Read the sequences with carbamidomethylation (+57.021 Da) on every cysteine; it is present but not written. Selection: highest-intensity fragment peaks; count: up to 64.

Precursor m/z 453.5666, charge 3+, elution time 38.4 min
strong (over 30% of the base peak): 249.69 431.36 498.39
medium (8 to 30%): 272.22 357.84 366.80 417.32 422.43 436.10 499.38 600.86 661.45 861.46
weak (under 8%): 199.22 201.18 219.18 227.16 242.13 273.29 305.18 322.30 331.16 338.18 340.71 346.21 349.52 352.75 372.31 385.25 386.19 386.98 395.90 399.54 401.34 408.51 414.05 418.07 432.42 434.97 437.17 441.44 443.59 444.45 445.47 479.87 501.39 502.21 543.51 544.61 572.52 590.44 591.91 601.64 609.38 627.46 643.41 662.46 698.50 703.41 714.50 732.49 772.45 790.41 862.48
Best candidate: SAGRFAAAEPEPR
How sure: 0.99
Also possible: n/a
Modified residues: none | Formula: C58H91N19O19 | Share of listed intensity explained: 77% | Bond coverage: 7 of 12 | Source protein: 3-mercaptopyruvate sulfurtransferase (sseA, A0A8G2J1Z7) | Location: 178-190 | Species: Rhizobium leguminosarum | Measured neutral mass: 1357.678 Da | Residues whose order the peaks leave open: S1-A2, G3-A6, P12-R13
Interpreted peaks: 201.18 [y(3)^2]; 249.69 [y(4)^2]; 272.22 [y(2)]; 322.30 [b(7)-H2O^2]; 357.84 [b(8)-H2O^2]; 366.80 [b(8)^2]; 401.34 [y(3)]; 422.43 [b(9)-H2O^2]; 431.36 [b(9)^2]; 479.87 [b(10)^2]; 498.39 [y(4)]; 499.38 [y(4) M+1]; 544.61 [b(11)^2]; 590.44 [b(6)]; 591.91 [y(11)-H2O^2]; 600.86 [y(11)^2]; 627.46 [y(5)]; 643.41 [b(7)-H2O]; 661.45 [b(7)]; 662.46 [b(7) M+1]; 698.50 [y(6)]; 732.49 [b(8)]; 861.46 [b(9)]; 862.48 [b(9) M+1]

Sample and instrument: Conditions of this sample: material: root nodule bacteroids. Digestion enzyme: trypsin. Fragment spectra were generated by CID and measured on LTQ Orbitrap. MS2 resolution: low (0.5 m/z tolerance).